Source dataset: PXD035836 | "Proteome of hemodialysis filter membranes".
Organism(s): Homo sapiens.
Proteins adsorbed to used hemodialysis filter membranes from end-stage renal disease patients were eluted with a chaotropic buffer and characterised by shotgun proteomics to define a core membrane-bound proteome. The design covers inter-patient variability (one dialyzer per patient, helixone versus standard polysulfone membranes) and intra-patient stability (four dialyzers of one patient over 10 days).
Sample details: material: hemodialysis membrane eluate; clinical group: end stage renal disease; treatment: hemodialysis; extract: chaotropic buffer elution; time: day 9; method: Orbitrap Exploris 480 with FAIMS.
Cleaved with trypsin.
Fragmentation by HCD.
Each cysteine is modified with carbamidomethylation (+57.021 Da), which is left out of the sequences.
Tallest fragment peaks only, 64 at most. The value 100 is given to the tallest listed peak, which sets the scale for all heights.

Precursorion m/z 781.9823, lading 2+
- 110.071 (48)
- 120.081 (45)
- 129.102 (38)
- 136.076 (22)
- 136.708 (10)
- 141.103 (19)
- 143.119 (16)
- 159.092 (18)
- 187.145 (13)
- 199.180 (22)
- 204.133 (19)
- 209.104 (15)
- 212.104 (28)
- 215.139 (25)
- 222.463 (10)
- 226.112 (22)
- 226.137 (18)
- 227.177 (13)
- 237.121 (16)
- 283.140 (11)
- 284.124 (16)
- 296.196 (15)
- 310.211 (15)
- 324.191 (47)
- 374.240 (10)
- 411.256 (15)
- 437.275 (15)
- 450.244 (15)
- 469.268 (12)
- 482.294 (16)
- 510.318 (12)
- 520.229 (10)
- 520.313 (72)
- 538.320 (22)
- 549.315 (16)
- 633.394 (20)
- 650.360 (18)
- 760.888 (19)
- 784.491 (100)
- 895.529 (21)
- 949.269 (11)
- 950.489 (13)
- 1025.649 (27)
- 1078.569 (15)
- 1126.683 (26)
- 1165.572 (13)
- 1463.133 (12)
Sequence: [-17.0265]-QVILTLQPTLVAVGK
Assignment confidence: probable, 90%
Not ruled out: none close
Mods: cyclisation to pyroglutamate on the N-terminus | Molecular formula: C73H127N17O20 | Calculated monoisotopic mass: 1561.9443 Da | Precursor error: +3.7 ppm | Bonds covered: 6 of 14 | Species: Homo sapiens | Precursor neutral mass: 1561.950 Da | Residues the ladder does not order: Q1-I3, L6-Q7, P8-V11, A12-V13, G14-K15
Annotation:
- 110.071 (48) [unknown]
- 120.081 (45) [unknown]
- 129.102 (38) [y1-H2O]
- 136.076 (22) [unknown]
- 136.708 (10) [unknown]
- 141.103 (19) [unknown]
- 143.119 (16) [unknown]
- 159.092 (18) [unknown]
- 187.145 (13) [unknown]
- 199.180 (22) [unknown]
- 204.133 (19) [y2]
- 209.104 (15) [unknown]
- 212.104 (28) [unknown]
- 215.139 (25) [unknown]
- 222.463 (10) [unknown]
- 226.112 (22) [unknown]
- 226.137 (18) [unknown]
- 227.177 (13) [unknown]
- 237.121 (16) [unknown]
- 283.140 (11) [unknown]
- 284.124 (16) [unknown]
- 296.196 (15) [a3]
- 310.211 (15) [unknown]
- 324.191 (47) [b3]
- 374.240 (10) [y4]
- 411.256 (15) [int. PTLV]
- 437.275 (15) [b4]
- 450.244 (15) [unknown]
- 469.268 (12) [unknown]
- 482.294 (16) [int. PTLVA]
- 510.318 (12) [unknown]
- 520.229 (10) [unknown]
- 520.313 (72) [b5-H2O]
- 538.320 (22) [b5]
- 549.315 (16) [unknown]
- 633.394 (20) [b6-H2O]
- 650.360 (18) [unknown]
- 760.888 (19) [unknown]
- 784.491 (100) [y8]
- 895.529 (21) [y9-NH3]
- 949.269 (11) [unknown]
- 950.489 (13) [unknown]
- 1025.649 (27) [y10]
- 1078.569 (15) [unknown]
- 1126.683 (26) [y11]
- 1165.572 (13) [unknown]
- 1463.133 (12) [unknown]